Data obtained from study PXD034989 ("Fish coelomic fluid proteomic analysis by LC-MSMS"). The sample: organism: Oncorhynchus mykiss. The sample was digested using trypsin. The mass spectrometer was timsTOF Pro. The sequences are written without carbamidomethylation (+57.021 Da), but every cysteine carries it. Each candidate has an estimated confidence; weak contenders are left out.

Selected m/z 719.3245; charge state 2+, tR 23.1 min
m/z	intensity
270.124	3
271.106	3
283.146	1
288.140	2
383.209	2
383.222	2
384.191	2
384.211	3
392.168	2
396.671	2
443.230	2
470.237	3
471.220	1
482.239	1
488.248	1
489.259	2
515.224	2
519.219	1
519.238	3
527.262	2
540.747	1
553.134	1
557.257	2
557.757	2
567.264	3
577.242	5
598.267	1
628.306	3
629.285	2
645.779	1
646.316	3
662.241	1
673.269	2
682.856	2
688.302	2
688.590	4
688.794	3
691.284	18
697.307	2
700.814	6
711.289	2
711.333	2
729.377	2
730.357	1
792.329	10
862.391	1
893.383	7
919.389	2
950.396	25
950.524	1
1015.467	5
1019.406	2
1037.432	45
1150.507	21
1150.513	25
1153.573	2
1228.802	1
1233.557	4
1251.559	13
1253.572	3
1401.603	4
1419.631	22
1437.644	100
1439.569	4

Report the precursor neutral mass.
The value is 1436.634 Da, the product of (m/z − 1.00728) and 2.

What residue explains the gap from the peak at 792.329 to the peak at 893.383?
Gap: 101.054 | Match: threonine (T) | Residue mass: 101.048

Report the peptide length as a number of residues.
Number of residues: 13.

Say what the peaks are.
270.124 is b2-18, 288.140 is b2, 383.209 is b3-18, 396.671 is y7^2, 470.237 is b4-18, 488.248 is b4, 519.219 is y10^2, 519.238 is y4, 527.262 is b5-18, 628.306 is b6-18, 646.316 is b6, 673.269 is y6-18, 691.284 is y6, 792.329 is y7, 862.391 is b8, 893.383 is y8, 950.396 is y9, 1019.406 is y10-18, 1037.432 is y10, 1150.513 is y11, 1233.557 is y12-18, 1251.559 is y12, 1437.644 is p

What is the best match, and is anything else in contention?
WTISGTTDGPCSR, near certain, 99%

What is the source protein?
Mannose receptor, C type 1b (A0A8C7RE61, Oncorhynchus mykiss), residues 113 to 125 (shared; other genes: 3).